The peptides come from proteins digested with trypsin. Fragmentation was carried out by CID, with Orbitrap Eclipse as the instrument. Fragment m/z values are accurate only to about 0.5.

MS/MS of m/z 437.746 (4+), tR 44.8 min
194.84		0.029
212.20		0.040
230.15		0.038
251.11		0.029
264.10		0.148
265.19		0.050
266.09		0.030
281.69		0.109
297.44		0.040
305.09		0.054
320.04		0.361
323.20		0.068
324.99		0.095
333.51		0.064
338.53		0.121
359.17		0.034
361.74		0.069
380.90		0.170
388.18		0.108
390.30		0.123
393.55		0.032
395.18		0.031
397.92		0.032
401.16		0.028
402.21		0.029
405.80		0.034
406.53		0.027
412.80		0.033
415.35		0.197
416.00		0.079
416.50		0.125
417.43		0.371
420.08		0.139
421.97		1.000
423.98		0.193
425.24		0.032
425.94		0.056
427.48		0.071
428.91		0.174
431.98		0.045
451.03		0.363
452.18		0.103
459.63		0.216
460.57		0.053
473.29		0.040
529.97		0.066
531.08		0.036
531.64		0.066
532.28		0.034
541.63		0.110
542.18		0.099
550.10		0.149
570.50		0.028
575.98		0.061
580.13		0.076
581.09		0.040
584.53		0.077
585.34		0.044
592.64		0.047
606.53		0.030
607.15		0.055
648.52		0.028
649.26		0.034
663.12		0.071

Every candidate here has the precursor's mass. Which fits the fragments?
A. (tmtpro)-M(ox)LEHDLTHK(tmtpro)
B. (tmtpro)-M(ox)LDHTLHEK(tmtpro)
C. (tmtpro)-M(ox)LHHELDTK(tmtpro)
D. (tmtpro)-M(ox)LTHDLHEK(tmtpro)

Chosen: D ((tmtpro)-M(ox)LTHDLHEK(tmtpro)). Matched b and y ions: 13 for A, 12 for B, 10 for C and 15 for D.

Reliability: 0.99
Annotation: 390.30 (b7+++), 423.98 (a1), 451.03 (y1), 459.63 (b5++), 541.63 (y6++), 580.13 (y2)